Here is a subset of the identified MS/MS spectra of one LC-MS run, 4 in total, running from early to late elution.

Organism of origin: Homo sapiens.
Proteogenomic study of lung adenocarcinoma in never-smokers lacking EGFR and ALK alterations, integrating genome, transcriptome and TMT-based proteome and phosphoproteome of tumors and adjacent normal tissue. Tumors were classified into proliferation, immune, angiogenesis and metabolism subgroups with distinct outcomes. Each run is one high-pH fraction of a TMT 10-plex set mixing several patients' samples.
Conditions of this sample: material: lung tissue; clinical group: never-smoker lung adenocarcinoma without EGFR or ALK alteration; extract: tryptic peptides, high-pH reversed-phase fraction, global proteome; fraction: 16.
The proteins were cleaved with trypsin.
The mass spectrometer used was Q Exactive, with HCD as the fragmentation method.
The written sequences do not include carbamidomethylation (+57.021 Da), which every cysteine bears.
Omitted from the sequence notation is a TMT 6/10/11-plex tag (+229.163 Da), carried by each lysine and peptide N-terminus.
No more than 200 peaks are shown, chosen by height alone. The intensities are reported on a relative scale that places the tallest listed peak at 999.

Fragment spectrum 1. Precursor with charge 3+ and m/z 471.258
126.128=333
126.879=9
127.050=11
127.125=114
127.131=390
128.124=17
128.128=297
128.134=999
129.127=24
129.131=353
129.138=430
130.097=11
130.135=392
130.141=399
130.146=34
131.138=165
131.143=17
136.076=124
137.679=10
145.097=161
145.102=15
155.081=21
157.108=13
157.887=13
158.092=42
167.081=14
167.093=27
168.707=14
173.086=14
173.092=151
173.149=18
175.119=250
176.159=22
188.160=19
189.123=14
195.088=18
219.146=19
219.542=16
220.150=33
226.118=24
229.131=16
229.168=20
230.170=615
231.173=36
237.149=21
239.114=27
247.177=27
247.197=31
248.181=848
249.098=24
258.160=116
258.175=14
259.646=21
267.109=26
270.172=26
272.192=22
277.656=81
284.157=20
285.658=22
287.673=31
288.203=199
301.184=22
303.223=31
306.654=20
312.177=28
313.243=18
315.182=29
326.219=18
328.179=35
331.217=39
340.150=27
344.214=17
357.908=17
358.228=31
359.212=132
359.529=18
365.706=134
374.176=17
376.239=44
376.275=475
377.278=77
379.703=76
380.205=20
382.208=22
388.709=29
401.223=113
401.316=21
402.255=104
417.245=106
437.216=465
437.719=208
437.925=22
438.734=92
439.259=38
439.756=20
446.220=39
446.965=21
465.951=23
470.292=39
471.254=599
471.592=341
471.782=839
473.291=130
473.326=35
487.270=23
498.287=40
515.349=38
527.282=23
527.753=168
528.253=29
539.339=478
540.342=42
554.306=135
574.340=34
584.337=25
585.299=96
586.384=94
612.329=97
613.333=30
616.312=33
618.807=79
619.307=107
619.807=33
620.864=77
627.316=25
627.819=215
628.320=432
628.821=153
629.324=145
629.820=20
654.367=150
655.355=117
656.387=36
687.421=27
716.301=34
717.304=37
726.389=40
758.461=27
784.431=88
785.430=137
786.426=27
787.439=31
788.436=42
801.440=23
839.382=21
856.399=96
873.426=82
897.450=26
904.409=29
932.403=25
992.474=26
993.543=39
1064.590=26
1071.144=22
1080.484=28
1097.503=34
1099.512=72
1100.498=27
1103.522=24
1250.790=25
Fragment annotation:
mz,ion
376.275,y1 +K
539.339,y2 +Y
270.172,y2++
654.367,y3 +D
897.450,y5 +NE
527.282,y6++ +R
359.212,b1 +E
258.160,b2++ +R
315.182,b3++ +N
379.703,b4++ +E
873.426,b5 +D
437.216,b5++
498.287,b2-NH3
612.329,b3-NH3
856.399,b5-NH3
331.217,a1
471.254,precursor+++
136.076,immonium Y
230.170,tag ion
126.128,reporter ion
127.125,reporter ion
127.131,reporter ion
128.124,reporter ion
128.128,reporter ion
128.134,reporter ion
129.127,reporter ion
129.131,reporter ion
129.138,reporter ion
130.135,reporter ion
130.141,reporter ion
130.146,reporter ion
131.138,reporter ion
131.143,reporter ion
231.173,tag ion isotope
377.278,y1 isotope
380.205,b4++ isotope
437.719,b5++ isotope
471.592,precursor+++ isotope
540.342,y2 isotope
613.333,b3-NH3 isotope
Candidates, best first:
  ERNEDYK (0.99)
PTMs: only the fixed ones | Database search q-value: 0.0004 | Protein match: Synaptojanin-2 (SYNJ2, O15056) | Order not fixed by the main ion series: none

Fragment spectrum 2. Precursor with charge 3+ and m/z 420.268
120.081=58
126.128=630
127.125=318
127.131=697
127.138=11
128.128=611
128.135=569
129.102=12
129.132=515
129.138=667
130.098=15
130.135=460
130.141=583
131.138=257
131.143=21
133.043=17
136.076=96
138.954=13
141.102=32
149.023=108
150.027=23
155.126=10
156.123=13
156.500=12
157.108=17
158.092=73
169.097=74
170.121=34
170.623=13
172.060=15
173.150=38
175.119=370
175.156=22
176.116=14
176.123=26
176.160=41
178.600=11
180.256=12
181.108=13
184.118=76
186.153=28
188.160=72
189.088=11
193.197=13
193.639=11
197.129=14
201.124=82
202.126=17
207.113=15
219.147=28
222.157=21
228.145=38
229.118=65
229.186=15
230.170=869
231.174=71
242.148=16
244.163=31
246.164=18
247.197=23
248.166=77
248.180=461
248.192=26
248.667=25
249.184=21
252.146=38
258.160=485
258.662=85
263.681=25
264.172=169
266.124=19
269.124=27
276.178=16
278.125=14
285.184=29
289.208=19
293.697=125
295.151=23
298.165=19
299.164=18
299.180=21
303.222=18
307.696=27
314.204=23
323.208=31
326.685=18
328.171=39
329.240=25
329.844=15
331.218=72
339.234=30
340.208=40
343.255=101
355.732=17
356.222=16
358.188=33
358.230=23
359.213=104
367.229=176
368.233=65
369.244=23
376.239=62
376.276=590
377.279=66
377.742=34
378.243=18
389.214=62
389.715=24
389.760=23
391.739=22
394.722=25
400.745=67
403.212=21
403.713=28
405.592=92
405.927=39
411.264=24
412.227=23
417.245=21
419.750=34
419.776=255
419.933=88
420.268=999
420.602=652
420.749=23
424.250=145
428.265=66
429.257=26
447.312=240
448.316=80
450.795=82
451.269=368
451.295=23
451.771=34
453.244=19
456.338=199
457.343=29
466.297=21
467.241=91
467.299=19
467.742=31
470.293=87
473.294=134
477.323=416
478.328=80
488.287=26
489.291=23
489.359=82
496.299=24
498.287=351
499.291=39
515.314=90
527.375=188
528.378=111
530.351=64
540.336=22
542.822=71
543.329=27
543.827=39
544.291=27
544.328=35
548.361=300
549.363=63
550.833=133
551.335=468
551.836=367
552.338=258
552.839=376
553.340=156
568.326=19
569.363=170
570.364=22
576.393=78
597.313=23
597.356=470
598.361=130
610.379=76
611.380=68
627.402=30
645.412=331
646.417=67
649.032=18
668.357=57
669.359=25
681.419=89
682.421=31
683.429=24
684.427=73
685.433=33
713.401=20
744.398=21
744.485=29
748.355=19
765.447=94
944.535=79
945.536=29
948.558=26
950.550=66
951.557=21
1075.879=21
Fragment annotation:
mz,ion
376.276,y1 +K
477.323,y2 +T
548.361,y3 +A
645.412,y4 +P
323.208,y4++
744.485,y5 +V
450.795,y6++ +R
359.213,b1 +E
515.314,b2 +R
258.160,b2++
307.696,b3++ +V
356.222,b4++ +P
391.739,b5++ +A
530.351,y3-H2O
627.402,y4-H2O
314.204,y4-H2O++
498.287,b2-NH3
597.356,b3-NH3
299.180,b3-NH3++
765.447,b5-NH3
331.218,a1
420.268,precursor+++
230.170,tag ion
126.128,reporter ion
127.125,reporter ion
127.131,reporter ion
127.138,reporter ion
128.128,reporter ion
128.135,reporter ion
129.132,reporter ion
129.138,reporter ion
130.135,reporter ion
130.141,reporter ion
131.138,reporter ion
131.143,reporter ion
231.174,tag ion isotope
258.662,b2++ isotope
377.279,y1 isotope
420.602,precursor+++ isotope
451.295,y6++ isotope
478.328,y2 isotope
499.291,b2-NH3 isotope
549.363,y3 isotope
598.361,b3-NH3 isotope
646.417,y4 isotope
Candidates, best first:
  ERVPATK (0.99)
PTMs: only the fixed ones | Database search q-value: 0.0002 | Protein match: Vesicle transport protein USE1 (USE1, Q9NZ43) | Order not fixed by the main ion series: none

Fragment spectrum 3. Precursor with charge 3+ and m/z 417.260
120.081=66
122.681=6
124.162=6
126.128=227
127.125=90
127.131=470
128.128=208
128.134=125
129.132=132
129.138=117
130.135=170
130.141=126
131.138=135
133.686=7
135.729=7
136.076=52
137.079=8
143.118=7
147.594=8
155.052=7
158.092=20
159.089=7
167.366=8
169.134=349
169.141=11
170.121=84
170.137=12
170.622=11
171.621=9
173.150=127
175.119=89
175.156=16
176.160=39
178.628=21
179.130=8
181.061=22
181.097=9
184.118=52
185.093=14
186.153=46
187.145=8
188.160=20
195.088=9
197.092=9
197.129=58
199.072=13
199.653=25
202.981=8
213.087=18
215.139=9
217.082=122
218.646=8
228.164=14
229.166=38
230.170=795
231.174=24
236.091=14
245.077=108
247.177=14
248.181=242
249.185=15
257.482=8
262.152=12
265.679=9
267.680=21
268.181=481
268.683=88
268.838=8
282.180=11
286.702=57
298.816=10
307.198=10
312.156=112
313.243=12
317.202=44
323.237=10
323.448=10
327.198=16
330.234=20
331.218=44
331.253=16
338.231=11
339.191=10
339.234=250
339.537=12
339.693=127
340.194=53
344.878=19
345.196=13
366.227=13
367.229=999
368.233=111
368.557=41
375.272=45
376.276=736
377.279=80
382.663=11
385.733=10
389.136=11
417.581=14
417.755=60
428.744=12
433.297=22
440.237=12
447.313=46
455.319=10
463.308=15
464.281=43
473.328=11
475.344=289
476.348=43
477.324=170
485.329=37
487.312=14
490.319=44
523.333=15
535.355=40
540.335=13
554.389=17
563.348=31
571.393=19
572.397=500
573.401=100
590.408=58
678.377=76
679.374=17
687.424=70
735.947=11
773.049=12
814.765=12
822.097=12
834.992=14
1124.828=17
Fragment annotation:
mz,ion
376.276,y1 +K
475.344,y2 +V
572.397,y3 +P
286.702,y3++
687.424,y4 +D
367.229,b1 +H
184.118,b1++
464.281,b2 +P
563.348,b3 +V
282.180,b3++
678.377,b4 +D
339.693,b4++
554.389,y3-H2O
428.744,b6-H2O++
339.234,a1
535.355,a3
169.134,PV-CO internal
185.093,DP-CO internal
197.129,PV internal
213.087,DP internal
312.156,PVD internal
230.170,tag ion
126.128,reporter ion
127.125,reporter ion
127.131,reporter ion
128.128,reporter ion
128.134,reporter ion
129.132,reporter ion
129.138,reporter ion
130.135,reporter ion
130.141,reporter ion
131.138,reporter ion
170.137,PV-CO internal isotope
231.174,tag ion isotope
340.194,b4++ isotope
368.233,b1 isotope
377.279,y1 isotope
476.348,y2 isotope
573.401,y3 isotope
679.374,b4 isotope
Candidates, best first:
  HPVDPVK (0.99)
PTMs: only the fixed ones | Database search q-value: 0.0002 | Protein match: Splicing regulator ARVCF (ARVCF, O00192) | Order not fixed by the main ion series: none

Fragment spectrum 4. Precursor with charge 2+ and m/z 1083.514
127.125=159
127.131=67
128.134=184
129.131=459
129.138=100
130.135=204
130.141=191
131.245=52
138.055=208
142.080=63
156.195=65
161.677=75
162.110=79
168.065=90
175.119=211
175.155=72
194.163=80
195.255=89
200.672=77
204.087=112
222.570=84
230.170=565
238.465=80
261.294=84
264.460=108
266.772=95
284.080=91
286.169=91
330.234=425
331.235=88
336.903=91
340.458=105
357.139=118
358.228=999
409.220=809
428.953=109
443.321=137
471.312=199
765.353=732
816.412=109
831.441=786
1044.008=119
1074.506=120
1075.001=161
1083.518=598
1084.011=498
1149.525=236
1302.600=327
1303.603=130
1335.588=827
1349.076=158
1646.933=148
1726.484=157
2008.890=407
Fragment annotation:
mz,ion
175.119,y1 +R
409.220,y3 +FS
765.353,y7
1149.525,y11
1335.588,y13 +GE
358.228,b1 +Q
471.312,b2 +I
831.441,b6
1302.600,b11
330.234,a1
443.321,a2
1083.518,precursor++
357.139,PSGD internal
230.170,tag ion
127.125,reporter ion
127.131,reporter ion
128.134,reporter ion
129.131,reporter ion
129.138,reporter ion
130.135,reporter ion
130.141,reporter ion
331.235,a1 isotope
1084.011,precursor++ isotope
1303.603,b11 isotope
Candidates, best first:
  QISGTDGEGNNVPSGDFSR (0.99)
PTMs: only the fixed ones | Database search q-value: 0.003 | Protein match: Laminin subunit alpha-3 (LAMA3, Q16787) | Order not fixed by the main ion series: S3-D6, G7-E8, G9-N11, P13-D16, F17-S18